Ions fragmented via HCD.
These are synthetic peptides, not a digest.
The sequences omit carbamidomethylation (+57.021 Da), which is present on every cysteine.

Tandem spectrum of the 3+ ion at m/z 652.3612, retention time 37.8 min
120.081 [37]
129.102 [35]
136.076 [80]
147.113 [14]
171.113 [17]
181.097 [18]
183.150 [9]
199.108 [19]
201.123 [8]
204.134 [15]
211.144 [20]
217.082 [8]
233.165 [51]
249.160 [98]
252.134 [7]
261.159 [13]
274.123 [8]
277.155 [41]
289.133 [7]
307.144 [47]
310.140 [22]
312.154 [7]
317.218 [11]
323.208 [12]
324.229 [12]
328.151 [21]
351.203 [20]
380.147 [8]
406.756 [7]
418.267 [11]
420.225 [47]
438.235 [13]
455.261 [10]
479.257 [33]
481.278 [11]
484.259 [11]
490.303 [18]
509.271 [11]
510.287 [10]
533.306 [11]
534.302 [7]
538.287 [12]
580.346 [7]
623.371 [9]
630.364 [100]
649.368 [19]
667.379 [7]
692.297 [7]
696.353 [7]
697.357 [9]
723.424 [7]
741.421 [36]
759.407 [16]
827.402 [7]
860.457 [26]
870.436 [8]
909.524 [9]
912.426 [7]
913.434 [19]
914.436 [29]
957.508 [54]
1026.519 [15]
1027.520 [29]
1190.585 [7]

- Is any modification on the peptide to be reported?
  No modifications to list.

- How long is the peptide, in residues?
  18 residues long.

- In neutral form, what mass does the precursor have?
  Neutral mass: 1954.062 Da; formula: (m/z − 1.00728) × 3.

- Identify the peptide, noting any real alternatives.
  FIKTPPGVSAPTEPLLCK
How sure: 99%
Next best: none

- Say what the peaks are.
    120.081 immonium F
  129.102 y1-H2O
  147.113 y1
  171.113 internal TP-CO
  181.097 internal TP-H2O
  183.150 internal PL-CO
  199.108 internal TP
  211.144 internal PL
  233.165 a2
  252.134 internal PPG
  261.159 b2
  274.123 internal LC
  289.133 y2-H2O
  307.144 y2
  310.140 internal PTE-H2O
  324.229 internal PLL
  328.151 internal PTE
  351.203 internal PPGV
  420.225 y3
  438.235 internal PPGVS
  455.261 b9-H2O++
  479.257 y8++
  484.259 internal PLLC
  490.303 b4
  509.271 internal PPGVSA
  538.287 internal PTEPL
  630.364 y5
  667.379 b6-NH3
  723.424 b7-H2O
  759.407 y6
  860.457 y7
  909.524 b9-H2O
  957.508 y8

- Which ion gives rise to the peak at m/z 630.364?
  What appears at m/z 630.364 is y5, namely the last 5 residues (PLLCK), charge 1+.